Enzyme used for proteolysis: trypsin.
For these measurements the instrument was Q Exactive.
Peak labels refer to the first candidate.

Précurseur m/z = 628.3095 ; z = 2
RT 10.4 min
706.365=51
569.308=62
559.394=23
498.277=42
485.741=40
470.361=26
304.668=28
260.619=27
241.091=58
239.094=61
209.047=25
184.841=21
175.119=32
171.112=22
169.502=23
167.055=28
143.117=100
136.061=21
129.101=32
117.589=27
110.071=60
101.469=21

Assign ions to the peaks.
175.12 [y1 +R] | 498.28 [y4 +HVS] | 569.31 [y5 +A] | 706.37 [y6 +H] | 485.74 [y8^2 +TY] | 171.11 [b2 +AV] | 143.12 [a2] | 110.07 [H immonium]

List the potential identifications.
{"AVDTYHAHVSR": "near certain, 99%"}